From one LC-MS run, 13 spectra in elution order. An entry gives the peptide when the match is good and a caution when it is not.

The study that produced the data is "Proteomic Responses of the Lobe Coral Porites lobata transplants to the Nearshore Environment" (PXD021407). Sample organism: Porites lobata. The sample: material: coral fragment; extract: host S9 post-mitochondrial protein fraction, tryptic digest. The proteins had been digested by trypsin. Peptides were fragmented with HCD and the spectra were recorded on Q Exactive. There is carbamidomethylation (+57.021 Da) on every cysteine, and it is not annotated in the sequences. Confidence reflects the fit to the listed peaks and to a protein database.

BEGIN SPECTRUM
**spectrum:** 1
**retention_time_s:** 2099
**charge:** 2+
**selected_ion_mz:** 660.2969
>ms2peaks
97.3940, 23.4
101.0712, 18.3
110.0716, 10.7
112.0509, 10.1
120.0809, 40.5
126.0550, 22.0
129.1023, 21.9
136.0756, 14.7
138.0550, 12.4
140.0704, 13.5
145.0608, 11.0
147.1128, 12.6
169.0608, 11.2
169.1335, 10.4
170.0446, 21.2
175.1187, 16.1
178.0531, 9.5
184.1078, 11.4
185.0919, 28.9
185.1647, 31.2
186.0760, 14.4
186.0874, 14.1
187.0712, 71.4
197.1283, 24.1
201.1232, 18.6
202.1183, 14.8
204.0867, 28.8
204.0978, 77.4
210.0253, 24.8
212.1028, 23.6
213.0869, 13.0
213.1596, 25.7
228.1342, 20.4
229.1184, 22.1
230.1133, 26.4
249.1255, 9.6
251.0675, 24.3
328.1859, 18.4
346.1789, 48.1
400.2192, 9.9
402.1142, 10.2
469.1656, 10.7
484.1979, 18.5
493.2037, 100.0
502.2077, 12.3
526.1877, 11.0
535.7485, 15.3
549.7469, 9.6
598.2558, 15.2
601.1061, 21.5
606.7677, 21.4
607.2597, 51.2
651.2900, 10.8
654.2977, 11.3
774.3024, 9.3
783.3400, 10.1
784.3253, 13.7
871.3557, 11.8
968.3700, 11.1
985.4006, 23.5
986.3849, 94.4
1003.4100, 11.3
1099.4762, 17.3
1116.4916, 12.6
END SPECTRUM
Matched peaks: 204.10 is y2 +NA; 230.11 is b2 +QT; 1003.41 is b9; 502.21 is b9++; 1116.49 is b10 +I; 186.09 is y2-H2O; 187.07 is y2-NH3; 212.10 is b2-H2O; 213.09 is b2-NH3; 654.30 is b6-H2O; 783.34 is b7-H2O; 784.33 is b7-NH3; 871.36 is b8-NH3; 985.40 is b9-H2O; 986.38 is b9-NH3; 493.20 is b9-H2O++; 1099.48 is b10-NH3; 549.75 is b10-H2O++; 606.77 is b11-H2O++; 607.26 is b11-NH3++; 101.07 is a1; 202.12 is a2; 651.29 is p-H2O++; 201.12 is DI-CO internal; 228.13 is IN internal; 229.12 is DI internal; 469.17 is HESD internal; 110.07 is imm(H); 120.08 is imm(F)
Matches:
  QTFTGHESDINA 70%

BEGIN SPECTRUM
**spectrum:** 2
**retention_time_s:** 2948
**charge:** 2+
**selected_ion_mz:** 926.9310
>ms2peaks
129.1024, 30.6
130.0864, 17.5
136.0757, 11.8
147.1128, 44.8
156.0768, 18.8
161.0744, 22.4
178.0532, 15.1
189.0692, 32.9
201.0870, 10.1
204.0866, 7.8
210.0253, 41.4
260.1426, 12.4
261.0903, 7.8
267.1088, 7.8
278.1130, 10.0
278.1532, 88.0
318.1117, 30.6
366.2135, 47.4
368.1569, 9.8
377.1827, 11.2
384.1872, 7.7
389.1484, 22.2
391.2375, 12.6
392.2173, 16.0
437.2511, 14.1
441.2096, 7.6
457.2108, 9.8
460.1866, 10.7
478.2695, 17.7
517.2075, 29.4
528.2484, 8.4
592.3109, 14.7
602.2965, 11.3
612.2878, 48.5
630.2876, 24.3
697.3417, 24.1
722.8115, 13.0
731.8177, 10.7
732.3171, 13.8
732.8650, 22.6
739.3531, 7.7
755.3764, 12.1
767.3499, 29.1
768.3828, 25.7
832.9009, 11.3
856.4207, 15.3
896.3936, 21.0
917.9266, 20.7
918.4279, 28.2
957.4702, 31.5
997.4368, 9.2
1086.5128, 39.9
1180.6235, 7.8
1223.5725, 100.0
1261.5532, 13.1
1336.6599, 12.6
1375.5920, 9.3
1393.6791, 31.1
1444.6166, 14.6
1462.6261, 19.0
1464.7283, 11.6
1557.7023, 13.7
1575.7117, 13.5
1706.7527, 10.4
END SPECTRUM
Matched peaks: 147.11 is y1 +K; 278.15 is y2 +M; 391.24 is y3 +I; 478.27 is y4 +S; 592.31 is y5 +N; 755.38 is y6 +Y; 856.42 is y7 +T; 957.47 is y8 +T; 1086.51 is y9 +E; 1223.57 is y10 +H; 612.29 is y10++; 1336.66 is y11 +I; 1393.68 is y12 +G; 697.34 is y12++; 1464.73 is y13 +A; 732.87 is y13++; 768.38 is y14++ +A; 832.90 is y15++ +E; 189.07 is b2 +GM; 318.11 is b3 +E; 389.15 is b4 +A; 460.19 is b5 +A; 517.21 is b6 +G; 630.29 is b7 +I; 767.35 is b8 +H; 896.39 is b9 +E; 997.44 is b10 +T; 1261.55 is b12 +TY; 1375.59 is b13 +N; 1462.63 is b14 +S; 731.82 is b14++; 1575.71 is b15 +I; 1706.75 is b16 +M; 129.10 is y1-H2O; 130.09 is y1-NH3; 260.14 is y2-H2O; 1444.62 is b14-H2O; 722.81 is b14-H2O++; 1557.70 is b15-H2O; 161.07 is a2; 602.30 is a7; 739.35 is a8; 917.93 is p-H2O++; 201.09 is EA internal; 261.09 is ME internal; 267.11 is HE internal; 278.11 is YN internal; 368.16 is HET internal; 136.08 is imm(Y); 732.32 is b14++ M+1; 918.43 is p-H2O++ M+1
Matches:
  GMEAAGIHETTYNSIMK 99%
Bond coverage: 15 of 16

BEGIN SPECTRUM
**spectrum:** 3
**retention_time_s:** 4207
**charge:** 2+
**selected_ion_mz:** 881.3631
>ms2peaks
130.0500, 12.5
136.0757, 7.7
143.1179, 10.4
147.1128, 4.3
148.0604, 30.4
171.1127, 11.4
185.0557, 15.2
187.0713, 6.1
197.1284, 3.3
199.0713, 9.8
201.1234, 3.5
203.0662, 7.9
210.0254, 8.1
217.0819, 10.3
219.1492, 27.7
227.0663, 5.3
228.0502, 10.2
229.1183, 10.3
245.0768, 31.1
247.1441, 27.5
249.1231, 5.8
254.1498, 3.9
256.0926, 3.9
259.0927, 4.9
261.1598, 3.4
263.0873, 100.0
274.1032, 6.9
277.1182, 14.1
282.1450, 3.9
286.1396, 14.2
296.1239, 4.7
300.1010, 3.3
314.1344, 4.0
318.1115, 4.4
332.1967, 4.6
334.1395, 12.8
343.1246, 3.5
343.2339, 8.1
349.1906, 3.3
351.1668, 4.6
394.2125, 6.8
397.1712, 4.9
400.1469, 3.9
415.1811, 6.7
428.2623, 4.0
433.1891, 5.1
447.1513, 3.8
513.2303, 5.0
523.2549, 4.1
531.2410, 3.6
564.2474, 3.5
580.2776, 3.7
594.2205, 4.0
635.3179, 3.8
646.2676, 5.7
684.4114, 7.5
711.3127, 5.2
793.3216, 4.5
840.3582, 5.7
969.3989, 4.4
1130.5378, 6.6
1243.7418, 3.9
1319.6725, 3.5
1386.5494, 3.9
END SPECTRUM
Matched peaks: 148.06 is y1 +E; 263.09 is y2 +D; 433.19 is y4 +GL; 793.32 is y8; 247.14 is b2 +FV; 394.21 is b3 +F; 523.25 is b4 +E; 580.28 is b5 +G; 711.31 is b6 +M; 840.36 is b7 +E; 969.40 is b8 +E; 1386.55 is b13; 130.05 is y1-H2O; 245.08 is y2-H2O; 415.18 is y4-H2O; 219.15 is a2; 143.12 is GL-CO internal; 171.11 is GL internal; 187.07 is EG internal; 199.07 is ES-H2O internal; 201.12 is LD-CO internal; 217.08 is ES internal; 229.12 is LD internal; 249.12 is FE-CO internal; 256.09 is ESG-H2O internal; 259.09 is EE internal; 274.10 is ESG internal; 277.12 is FE internal; 286.14 is GLD internal; 300.10 is EGM-H2O internal; 318.11 is EGM internal; 334.14 is FEG internal; 447.15 is EGME internal
Matches:
  FVFEGMEESGSEGLDE 99%
Bond coverage: 11 of 15 | From protein: Peptidase M20 dimerisation domain-containing protein (PLOB_00001864, A0ABN8Q3K1)

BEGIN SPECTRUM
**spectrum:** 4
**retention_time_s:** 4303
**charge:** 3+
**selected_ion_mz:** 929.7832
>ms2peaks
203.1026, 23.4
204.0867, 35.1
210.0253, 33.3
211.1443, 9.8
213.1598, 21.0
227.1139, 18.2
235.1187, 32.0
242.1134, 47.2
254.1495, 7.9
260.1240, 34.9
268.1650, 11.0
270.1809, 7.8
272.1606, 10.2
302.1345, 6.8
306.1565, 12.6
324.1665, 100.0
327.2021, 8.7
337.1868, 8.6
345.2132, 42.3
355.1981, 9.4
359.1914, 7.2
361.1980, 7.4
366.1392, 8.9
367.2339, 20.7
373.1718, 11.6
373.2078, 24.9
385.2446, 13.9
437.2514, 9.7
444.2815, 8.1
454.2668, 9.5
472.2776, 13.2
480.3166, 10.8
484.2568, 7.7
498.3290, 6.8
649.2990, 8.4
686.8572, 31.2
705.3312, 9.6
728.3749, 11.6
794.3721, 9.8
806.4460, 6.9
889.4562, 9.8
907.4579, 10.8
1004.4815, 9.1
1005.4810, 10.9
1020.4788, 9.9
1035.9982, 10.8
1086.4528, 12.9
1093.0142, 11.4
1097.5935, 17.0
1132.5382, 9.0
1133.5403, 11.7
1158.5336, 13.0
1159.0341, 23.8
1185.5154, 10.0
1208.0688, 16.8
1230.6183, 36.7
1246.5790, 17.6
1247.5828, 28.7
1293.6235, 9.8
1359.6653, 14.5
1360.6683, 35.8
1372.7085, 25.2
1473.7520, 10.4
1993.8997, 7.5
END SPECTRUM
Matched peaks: 227.11 is y2 +HA; 324.17 is y3 +P; 437.25 is y4 +L; 728.37 is y7 +GYA; 1020.48 is y9 +YE; 1230.62 is y11 +PI; 1093.01 is y21++; 1158.53 is y22++ +M; 1208.07 is y23++ +V; 203.10 is b2 +TT; 260.12 is b3 +G; 373.21 is b4 +I; 472.28 is b5 +V; 306.16 is y3-H2O; 242.11 is b3-H2O; 355.20 is b4-H2O; 454.27 is b5-H2O; 345.21 is a4; 444.28 is a5; 254.15 is TGI-H2O internal; 270.18 is GIV internal; 272.16 is TGI internal; 1159.03 is y22++ M+1
Matches:
  TTGIVMDSGDGVSHTVPIYEGYALPHA 90%
Bond coverage: 11 of 26 | From protein: Actin (PLOB_00035837, A0ABN8MVY4)

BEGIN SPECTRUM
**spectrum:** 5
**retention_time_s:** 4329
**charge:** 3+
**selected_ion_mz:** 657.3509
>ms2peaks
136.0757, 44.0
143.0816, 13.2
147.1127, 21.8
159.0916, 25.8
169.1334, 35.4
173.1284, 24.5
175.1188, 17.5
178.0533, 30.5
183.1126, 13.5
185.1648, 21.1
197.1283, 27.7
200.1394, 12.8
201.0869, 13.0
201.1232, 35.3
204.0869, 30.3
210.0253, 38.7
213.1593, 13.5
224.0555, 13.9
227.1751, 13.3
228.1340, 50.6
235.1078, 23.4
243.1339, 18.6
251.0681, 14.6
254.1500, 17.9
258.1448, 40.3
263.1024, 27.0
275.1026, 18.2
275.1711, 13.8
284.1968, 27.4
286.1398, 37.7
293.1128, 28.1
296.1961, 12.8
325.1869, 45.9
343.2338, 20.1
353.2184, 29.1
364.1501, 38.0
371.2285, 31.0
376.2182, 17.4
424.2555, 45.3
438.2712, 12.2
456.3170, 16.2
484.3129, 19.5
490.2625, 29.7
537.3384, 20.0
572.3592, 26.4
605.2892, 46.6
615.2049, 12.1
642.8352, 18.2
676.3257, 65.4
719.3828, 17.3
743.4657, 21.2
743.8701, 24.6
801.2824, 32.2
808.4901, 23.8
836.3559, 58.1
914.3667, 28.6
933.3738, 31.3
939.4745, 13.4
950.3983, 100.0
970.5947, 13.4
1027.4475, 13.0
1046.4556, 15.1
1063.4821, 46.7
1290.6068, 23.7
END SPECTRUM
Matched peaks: no assignments
Matches: no peptide assigned

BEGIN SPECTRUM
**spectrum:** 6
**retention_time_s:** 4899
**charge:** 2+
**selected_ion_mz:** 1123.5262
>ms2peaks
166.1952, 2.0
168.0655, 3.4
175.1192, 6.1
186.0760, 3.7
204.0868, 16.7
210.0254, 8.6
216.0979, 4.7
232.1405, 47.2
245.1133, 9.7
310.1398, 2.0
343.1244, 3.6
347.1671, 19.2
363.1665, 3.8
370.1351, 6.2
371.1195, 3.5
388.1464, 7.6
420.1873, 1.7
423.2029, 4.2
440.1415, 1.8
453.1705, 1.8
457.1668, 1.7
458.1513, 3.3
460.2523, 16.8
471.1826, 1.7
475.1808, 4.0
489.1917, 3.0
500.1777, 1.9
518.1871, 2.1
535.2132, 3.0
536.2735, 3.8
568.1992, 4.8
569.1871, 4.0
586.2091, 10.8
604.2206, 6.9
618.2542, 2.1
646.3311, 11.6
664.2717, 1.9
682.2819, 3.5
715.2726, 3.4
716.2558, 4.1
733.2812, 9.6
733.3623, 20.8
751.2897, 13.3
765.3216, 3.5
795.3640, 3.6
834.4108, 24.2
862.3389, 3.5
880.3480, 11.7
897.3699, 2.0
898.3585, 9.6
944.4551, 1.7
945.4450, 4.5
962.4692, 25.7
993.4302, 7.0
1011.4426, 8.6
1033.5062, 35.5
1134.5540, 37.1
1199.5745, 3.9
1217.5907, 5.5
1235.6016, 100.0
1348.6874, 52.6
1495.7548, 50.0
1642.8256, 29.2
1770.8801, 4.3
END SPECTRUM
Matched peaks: 175.12 is y1 +R; 232.14 is y2 +G; 347.17 is y3 +D; 460.25 is y4 +L; 646.33 is y5 +W; 733.36 is y6 +S; 834.41 is y7 +T; 962.47 is y8 +Q; 1033.51 is y9 +A; 1134.55 is y10 +T; 1235.60 is y11 +T; 1348.69 is y12 +I; 1495.75 is y13 +F; 1642.83 is y14 +F; 388.15 is b4; 475.18 is b5 +S; 604.22 is b6 +Q(+0.98); 751.29 is b7 +F; 898.36 is b8 +F; 1011.44 is b9 +I; 944.46 is y8-H2O; 945.45 is y8-NH3; 1217.59 is y11-H2O; 370.14 is b4-H2O; 371.12 is b4-NH3; 457.17 is b5-H2O; 458.15 is b5-NH3; 586.21 is b6-H2O; 733.28 is b7-H2O; 880.35 is b8-H2O; 993.43 is b9-H2O; 216.10 is TN internal
Matches:
  DTNGSQ(+0.98)FFITTAQTSWLDGR 95%
Bond coverage: 16 of 19 | From protein: peptidylprolyl isomerase (PLOB_00037166, A0ABN8S6R6)

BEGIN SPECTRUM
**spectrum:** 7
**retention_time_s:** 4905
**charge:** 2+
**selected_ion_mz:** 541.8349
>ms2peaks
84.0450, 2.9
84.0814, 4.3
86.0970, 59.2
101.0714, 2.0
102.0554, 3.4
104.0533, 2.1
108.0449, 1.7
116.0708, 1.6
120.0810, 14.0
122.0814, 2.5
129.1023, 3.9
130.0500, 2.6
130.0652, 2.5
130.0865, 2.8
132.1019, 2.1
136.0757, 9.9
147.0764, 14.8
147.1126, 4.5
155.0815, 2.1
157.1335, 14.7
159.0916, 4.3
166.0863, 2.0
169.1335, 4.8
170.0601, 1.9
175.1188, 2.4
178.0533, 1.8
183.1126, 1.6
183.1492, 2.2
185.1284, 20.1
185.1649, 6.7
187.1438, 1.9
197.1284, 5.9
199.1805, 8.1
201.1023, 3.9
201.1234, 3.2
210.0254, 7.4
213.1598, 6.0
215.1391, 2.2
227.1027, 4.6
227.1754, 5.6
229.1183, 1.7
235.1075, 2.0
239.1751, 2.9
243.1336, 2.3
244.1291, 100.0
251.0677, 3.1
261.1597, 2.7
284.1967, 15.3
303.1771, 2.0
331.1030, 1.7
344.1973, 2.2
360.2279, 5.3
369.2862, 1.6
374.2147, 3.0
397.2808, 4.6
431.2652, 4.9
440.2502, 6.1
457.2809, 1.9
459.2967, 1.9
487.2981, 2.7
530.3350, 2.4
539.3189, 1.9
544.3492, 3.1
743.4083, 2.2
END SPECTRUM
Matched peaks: 147.08 is y1 +Q; 244.13 is y2 +P; 440.25 is y4 +PV; 539.32 is y5 +V; 185.13 is b2 +AI; 284.20 is b3 +V; 397.28 is b4 +I; 544.35 is b5 +F; 130.05 is y1-NH3; 227.10 is y2-NH3; 157.13 is a2; 369.29 is a4; 169.13 is VP-CO internal; 185.16 is IV-CO internal; 197.13 is VP internal; 213.16 is IV internal; 261.16 is IF internal; 344.20 is FVP internal; 360.23 is VIF internal; 457.28 is IFVP internal; 459.30 is VIFV internal; 84.05 is imm(Q-NH3); 86.10 is imm(L/I); 101.07 is imm(Q); 120.08 is imm(F)
Matches:
  AIVIFVPVPQ 99%
Bond coverage: 7 of 9 | From protein: Small ribosomal subunit protein eS7 (PLOB_00017453, A0ABN8RA44)

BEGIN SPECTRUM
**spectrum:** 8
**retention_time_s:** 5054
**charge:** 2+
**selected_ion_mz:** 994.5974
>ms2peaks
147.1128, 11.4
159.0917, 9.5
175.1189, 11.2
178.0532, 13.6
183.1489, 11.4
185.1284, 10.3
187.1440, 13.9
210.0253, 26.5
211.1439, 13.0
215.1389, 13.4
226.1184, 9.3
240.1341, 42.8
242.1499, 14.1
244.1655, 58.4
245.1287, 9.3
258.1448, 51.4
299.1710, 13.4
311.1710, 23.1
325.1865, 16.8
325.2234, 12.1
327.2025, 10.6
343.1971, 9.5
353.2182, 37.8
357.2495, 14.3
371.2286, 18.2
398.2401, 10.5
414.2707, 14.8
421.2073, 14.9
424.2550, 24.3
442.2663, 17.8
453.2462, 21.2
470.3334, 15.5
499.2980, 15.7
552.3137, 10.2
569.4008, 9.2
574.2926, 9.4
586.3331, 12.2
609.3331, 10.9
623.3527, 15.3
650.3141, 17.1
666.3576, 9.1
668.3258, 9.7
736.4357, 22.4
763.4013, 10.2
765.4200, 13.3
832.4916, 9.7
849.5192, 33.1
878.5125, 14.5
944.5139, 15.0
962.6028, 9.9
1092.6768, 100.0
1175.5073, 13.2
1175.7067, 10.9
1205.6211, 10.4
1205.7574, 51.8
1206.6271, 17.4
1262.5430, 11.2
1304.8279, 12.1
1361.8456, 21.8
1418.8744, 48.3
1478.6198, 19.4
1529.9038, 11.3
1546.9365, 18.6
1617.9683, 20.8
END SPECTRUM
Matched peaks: 147.11 is y1 +K; 244.17 is y2 +P; 357.25 is y3 +L; 470.33 is y4 +L; 569.40 is y5 +V; 1092.68 is y10; 1205.76 is y11 +L; 1304.83 is y12 +V; 1361.85 is y13 +G; 1418.87 is y14 +G; 1546.94 is y15 +Q; 1617.97 is y16 +A; 258.14 is b3 +GVT; 371.23 is b4 +I; 442.27 is b5 +A; 1529.90 is y15-NH3; 240.13 is b3-H2O; 353.22 is b4-H2O; 424.26 is b5-H2O; 552.31 is b6-H2O; 609.33 is b7-H2O; 666.36 is b8-H2O; 765.42 is b9-H2O; 878.51 is b10-H2O; 414.27 is a5; 183.15 is LP-CO internal; 185.13 is IA internal; 187.14 is TI-CO internal; 211.14 is LP internal; 215.14 is TI internal; 242.15 is IQ internal; 299.17 is QAV internal; 325.19 is LPN internal; 327.20 is GGVL internal; 453.25 is PNIQ internal; 623.35 is PNIQAV internal
Matches:
  GVTIAQGGVLPNIQAVLLPK 99%
Bond coverage: 13 of 19

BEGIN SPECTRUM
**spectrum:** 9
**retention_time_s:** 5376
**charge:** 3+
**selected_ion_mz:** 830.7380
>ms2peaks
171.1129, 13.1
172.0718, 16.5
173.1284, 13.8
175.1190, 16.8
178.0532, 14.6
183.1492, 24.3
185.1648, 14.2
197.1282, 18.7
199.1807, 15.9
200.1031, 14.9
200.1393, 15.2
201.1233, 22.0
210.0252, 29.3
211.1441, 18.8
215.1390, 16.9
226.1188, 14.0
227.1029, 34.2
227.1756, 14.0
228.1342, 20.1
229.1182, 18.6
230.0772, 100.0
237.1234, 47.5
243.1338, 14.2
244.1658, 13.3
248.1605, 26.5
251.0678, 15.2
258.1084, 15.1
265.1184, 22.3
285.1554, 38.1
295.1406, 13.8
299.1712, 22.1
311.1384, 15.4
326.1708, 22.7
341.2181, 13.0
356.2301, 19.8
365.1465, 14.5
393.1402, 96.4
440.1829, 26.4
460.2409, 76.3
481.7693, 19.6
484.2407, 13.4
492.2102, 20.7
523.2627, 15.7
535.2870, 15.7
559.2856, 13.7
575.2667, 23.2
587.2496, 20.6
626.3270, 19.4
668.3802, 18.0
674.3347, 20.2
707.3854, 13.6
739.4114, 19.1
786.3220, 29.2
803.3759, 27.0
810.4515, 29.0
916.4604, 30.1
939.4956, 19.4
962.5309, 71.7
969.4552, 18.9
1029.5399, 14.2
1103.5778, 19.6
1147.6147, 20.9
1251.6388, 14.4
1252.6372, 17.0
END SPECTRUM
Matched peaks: 248.16 is y2 +TK; 460.24 is y4 +PD; 575.27 is y5 +D; 674.33 is y6 +V; 803.38 is y7 +E; 916.46 is y8 +I; 1029.54 is y9 +I; 230.08 is b2 +DN; 393.14 is b3 +Y; 492.21 is b4 +V; 365.15 is a3; 326.17 is VPE internal; 484.24 is PEVSA internal
Matches:
  DNYVPEVSAIEQDIIEVDPDTK with an M+1 precursor 90%
Bond coverage: 10 of 21 | From protein: Small ribosomal subunit protein eS17 (PLOB_00018772, A0ABN8NIZ5)

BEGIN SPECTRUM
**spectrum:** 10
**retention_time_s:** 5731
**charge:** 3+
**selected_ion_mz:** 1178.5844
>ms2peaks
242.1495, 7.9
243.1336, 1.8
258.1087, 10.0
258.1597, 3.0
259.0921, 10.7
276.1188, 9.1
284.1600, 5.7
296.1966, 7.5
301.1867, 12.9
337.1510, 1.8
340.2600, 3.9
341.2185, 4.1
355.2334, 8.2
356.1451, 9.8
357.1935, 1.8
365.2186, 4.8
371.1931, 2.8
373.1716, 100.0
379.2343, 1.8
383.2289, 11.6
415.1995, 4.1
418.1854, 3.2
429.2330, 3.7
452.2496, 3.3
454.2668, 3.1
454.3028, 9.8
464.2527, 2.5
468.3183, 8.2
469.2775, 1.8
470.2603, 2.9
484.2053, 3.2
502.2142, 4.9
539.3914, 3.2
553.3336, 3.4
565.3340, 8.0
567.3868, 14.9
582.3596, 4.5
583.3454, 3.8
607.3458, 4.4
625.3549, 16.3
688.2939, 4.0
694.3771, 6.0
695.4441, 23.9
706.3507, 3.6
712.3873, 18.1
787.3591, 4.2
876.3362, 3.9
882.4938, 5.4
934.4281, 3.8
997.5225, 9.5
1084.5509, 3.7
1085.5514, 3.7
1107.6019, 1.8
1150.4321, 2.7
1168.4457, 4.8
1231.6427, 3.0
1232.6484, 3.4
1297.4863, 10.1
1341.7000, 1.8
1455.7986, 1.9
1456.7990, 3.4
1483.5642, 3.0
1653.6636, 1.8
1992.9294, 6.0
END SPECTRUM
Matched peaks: 301.19 is y3 +PGK; 464.25 is y4 +Y; 706.35 is y6 +NQ; 1231.64 is y11; 284.16 is y3-NH3; 565.33 is b6-CH4SO; 1232.65 is y11 M+1
Matches:
  TIPVAM(+15.99)PGVVFLSGGQ(+0.98)SEEEASVNLNAINQYPGK 20%
  TIPVAMP(+15.99)GVVFLSGGQSEEEASVNLNAINQYPGK with an M+1 precursor 20%
  TIPVAM(+15.99)PGVVFLSGGQSEEEASVNLNAINQYPGK with an M+1 precursor 5%

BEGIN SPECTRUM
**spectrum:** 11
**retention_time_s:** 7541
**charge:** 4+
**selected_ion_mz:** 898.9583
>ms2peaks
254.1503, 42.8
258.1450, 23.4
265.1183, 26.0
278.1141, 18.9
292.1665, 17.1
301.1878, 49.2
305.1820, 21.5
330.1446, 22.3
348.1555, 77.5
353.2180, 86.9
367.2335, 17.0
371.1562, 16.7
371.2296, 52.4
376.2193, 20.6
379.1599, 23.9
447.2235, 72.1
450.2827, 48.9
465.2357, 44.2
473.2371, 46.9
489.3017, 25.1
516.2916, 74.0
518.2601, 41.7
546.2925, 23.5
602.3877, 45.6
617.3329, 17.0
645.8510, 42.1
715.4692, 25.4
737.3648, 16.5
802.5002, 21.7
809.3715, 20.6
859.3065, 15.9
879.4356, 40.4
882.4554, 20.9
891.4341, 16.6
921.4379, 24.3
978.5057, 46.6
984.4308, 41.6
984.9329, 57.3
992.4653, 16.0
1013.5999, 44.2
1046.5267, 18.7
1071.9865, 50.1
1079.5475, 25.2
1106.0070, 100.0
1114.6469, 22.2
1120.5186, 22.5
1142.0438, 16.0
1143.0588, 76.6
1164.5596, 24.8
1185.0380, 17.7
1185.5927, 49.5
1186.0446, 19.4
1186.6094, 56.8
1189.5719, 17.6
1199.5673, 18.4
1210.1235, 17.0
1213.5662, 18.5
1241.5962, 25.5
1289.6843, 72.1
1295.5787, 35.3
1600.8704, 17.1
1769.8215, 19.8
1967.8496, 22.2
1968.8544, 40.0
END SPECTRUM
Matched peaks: 305.18 is y3 +ASK; 376.22 is y4 +A; 489.30 is y5 +L; 602.39 is y6 +L; 715.47 is y7 +L; 802.50 is y8 +S; 450.28 is y9++ +P; 1013.60 is y10 +N; 1114.65 is y11 +T; 265.12 is b2 +YT; 465.24 is b4 +TV; 348.16 is b3-H2O; 447.22 is b4-H2O; 546.29 is b5-H2O; 617.33 is b6-H2O; 371.23 is TVVA internal; 379.16 is SQY internal
Matches:
  YTTVVADSGDFDTISQYKPTDATTNPSLLLAASK with an M+2 precursor 90%
Bond coverage: 11 of 33 | From protein: Transaldolase (PLOB_00024972, A0ABN8MVQ3)

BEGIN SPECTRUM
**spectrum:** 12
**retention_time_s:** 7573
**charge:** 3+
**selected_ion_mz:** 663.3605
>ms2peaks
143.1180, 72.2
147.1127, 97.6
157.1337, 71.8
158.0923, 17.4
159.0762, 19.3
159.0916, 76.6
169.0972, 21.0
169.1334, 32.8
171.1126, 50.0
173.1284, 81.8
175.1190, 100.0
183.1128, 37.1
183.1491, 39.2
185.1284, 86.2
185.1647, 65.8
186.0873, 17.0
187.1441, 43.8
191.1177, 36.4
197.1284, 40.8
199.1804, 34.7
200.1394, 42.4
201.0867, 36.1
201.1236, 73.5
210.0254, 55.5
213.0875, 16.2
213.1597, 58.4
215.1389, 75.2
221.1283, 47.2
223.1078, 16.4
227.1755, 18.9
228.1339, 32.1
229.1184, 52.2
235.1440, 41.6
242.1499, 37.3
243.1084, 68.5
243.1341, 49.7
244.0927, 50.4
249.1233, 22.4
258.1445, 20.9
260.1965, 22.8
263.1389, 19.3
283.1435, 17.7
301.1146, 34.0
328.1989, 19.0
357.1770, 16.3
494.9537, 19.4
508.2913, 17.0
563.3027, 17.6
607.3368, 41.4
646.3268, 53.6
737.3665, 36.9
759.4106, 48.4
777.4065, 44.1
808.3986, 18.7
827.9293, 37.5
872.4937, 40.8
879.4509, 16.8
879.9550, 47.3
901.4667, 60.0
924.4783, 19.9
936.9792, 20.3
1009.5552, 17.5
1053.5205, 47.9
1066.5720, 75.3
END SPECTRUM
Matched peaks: 175.12 is y1 +R; 646.33 is y6; 759.41 is y7 +I; 872.49 is y8 +L; 1009.56 is y9 +H; 1066.57 is y10 +G; 777.41 is y15++; 827.93 is y16++ +T; 901.47 is y17++ +F; 936.98 is y18++ +A; 185.13 is b2 +IA; 158.09 is y1-NH3; 157.13 is a2
Matches:
  IAFTGSTEIGHLIQQASGR with an M+2 precursor 90%
Bond coverage: 10 of 18 | From protein: Aldehyde dehydrogenase domain-containing protein (PLOB_00021531, A0ABN8NKE3)

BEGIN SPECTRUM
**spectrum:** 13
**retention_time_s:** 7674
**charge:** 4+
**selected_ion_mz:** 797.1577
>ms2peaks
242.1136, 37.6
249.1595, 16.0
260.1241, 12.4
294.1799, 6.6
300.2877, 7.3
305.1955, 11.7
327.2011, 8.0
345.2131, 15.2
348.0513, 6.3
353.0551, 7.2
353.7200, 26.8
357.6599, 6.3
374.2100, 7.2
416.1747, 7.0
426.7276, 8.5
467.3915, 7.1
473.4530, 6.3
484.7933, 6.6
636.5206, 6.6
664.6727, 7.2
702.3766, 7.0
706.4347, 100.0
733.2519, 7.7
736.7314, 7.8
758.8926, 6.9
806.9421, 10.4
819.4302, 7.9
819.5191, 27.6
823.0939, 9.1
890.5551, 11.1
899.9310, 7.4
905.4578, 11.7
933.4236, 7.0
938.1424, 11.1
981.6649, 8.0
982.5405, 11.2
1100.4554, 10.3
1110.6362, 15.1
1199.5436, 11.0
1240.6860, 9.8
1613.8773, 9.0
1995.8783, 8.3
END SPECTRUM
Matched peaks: 305.20 is y5++; 706.43 is y6 +P; 353.72 is y6++; 819.52 is y7 +L; 890.56 is y8 +A; 1110.64 is y10 +GY; 806.94 is y14++; 905.46 is y25+++; 260.12 is b3 +TTG; 345.21 is y6-NH3++; 242.11 is b3-H2O; 374.21 is PIY internal
Matches:
  TTGIVM(+15.99)DSGDGVSHTVPIYEGYALPHAILR 50%
  TTGIVFDSGDGVSHTVPIYEGYALPHAILR 30%
More than one peptide fits the precursor and some of the fragments.